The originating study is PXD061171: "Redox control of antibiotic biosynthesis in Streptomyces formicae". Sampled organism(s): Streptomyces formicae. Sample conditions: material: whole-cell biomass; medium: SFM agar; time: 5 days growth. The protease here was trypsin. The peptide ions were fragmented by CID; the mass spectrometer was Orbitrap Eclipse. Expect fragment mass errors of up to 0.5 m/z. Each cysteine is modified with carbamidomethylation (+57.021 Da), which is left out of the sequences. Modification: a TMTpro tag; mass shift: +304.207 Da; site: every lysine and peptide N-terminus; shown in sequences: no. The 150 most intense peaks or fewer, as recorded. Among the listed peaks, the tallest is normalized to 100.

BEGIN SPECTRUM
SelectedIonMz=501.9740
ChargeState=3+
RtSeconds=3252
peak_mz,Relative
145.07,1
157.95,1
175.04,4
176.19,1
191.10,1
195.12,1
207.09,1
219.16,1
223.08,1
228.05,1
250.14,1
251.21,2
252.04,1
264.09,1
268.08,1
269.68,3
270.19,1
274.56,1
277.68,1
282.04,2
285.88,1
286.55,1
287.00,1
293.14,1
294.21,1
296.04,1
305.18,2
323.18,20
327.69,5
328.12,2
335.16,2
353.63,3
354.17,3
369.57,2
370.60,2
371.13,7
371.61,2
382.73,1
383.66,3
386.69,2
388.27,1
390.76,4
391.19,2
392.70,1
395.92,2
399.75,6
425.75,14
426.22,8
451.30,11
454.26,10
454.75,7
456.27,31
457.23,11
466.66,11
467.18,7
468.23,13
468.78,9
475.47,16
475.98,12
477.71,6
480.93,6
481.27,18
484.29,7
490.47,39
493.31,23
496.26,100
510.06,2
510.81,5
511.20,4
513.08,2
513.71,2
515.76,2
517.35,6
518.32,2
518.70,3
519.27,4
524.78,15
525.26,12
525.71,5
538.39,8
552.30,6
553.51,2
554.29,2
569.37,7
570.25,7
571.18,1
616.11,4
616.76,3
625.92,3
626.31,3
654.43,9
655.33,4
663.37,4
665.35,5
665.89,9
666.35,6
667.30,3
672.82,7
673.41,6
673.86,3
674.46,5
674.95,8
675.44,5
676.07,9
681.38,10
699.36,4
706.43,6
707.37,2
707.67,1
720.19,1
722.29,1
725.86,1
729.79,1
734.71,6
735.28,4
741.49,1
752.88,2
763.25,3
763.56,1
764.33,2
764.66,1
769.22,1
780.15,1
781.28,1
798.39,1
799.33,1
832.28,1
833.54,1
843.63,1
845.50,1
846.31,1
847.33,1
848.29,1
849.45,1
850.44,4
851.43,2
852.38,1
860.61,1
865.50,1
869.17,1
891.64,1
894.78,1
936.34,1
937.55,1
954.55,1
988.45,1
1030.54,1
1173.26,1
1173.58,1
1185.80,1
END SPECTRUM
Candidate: LVHSGHLPAIR
Match confidence: 0.99
Molecular formula: C62[13C]7H115N19[15N]2O16 | Error: -0.3 ppm | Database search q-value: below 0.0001 | Residues whose order the peaks leave open: L1-V2, S4-G5, P8-I10
Assigned peaks: y1 175.04, y4 456.27, y5 569.37, y6 706.43, y8 850.44, y8^2 425.75, b2 517.35, b3 654.43, b5^2 399.75, b6^2 468.23, b7^2 524.78, b10^2 665.89, precursor-H2O^3 496.26, y4 iso1 457.23, b2 iso1 518.32, b3 iso1 655.33, y6 iso1 707.37, y8 iso1 851.43